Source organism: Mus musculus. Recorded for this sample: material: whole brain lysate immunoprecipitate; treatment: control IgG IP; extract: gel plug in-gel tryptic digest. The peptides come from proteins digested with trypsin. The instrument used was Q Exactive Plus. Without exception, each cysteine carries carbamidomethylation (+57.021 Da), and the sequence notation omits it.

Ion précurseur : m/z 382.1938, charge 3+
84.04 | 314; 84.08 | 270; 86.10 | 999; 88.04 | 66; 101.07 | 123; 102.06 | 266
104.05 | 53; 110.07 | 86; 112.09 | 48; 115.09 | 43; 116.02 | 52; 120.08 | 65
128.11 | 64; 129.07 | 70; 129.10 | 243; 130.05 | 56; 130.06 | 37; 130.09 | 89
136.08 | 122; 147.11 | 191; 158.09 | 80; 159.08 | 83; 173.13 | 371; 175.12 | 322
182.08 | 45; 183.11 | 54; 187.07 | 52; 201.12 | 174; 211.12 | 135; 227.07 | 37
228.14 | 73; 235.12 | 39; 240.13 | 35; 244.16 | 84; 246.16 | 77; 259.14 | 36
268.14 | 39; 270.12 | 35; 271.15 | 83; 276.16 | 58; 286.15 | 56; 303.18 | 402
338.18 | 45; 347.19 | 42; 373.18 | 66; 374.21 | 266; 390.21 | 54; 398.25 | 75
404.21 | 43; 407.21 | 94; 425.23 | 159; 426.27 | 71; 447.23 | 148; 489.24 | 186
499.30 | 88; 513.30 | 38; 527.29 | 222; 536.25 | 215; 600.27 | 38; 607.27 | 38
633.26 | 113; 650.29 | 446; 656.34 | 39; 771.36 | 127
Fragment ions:
m/z 175.12: y1
m/z 246.16: y2
m/z 303.18: y3
m/z 374.21: y4
m/z 489.24: y5
m/z 228.14: b2
m/z 398.25: b4
m/z 527.29: b5
m/z 656.34: b6
m/z 771.36: b7
m/z 158.09: y1-NH3
m/z 286.15: y3-NH3
m/z 600.27: y6-H2O
m/z 211.12: b2-NH3
m/z 499.30: a5
m/z 84.04: imm E-H2O
m/z 86.10: imm L/I
m/z 88.04: imm D
m/z 102.06: imm E
m/z 112.09: imm R-NH3
Peptide: ARLGEEDAGAR (0.99)
Modified residues: none; Molecular formula: C45H77N17O18; Theoretical neutral mass: 1143.5632 Da; Error: -3.2 ppm; Explained intensity: 47%; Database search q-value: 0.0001; Neutral mass: 1143.560 Da; Residues whose order the peaks leave open: A1-R2, L3-G4